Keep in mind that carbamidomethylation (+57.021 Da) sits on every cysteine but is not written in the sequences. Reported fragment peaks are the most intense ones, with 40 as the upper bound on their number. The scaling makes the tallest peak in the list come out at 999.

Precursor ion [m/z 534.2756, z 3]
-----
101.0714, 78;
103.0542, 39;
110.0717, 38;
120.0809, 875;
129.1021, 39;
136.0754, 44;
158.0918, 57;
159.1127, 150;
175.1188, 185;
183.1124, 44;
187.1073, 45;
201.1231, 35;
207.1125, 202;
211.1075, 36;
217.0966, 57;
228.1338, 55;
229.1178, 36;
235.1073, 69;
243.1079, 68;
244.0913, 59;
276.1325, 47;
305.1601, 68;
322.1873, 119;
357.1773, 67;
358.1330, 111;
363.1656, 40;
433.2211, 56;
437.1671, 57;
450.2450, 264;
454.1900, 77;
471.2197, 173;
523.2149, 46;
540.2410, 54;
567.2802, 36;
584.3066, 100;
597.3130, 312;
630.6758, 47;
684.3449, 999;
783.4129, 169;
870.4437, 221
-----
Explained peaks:
y1 +R	175.1188
y2 +F	322.1873
y3 +Q	450.2450
y4 +F	597.3130
y5 +S	684.3449
y6 +V	783.4129
y7 +S	870.4437
b2 +LN	228.1338
b4 +QD	471.2197
b5 +L	584.3066
y1-NH3	158.0918
y2-NH3	305.1601
y3-NH3	433.2211
b2-NH3	211.1075
b4-NH3	454.1900
b5-NH3	567.2802
internal-SV-CO	159.1127
internal-SV	187.1073
internal-DL-CO	201.1231
internal-FS-CO	207.1125
internal-FS-H2O	217.0966
internal-DL	229.1178
internal-FS	235.1073
internal-NQ	243.1079
internal-QD	244.0913
internal-FQ	276.1325
internal-QDL	357.1773
internal-NQD	358.1330
internal-SFQ	363.1656
Imm-Q	101.0714
Imm-F	120.0809
Ranked matches:
#1 LNQDLFSVSFQFR (prob. 0.99)
PTMs: none | Precursor error: +0.3 ppm | Intensity explained: 92% | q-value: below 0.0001 | Source protein: Contactin-associated protein-like 2 (Cntnap2, Q9CPW0) | Residues: 390-402 | Organism: Mus musculus | Neutral mass: 1599.805 Da | Stretches of unproven order: L1-N2, Q3-D4

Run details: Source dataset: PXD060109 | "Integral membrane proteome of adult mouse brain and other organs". Sample organism: Mus musculus. Enzyme used for proteolysis: trypsin.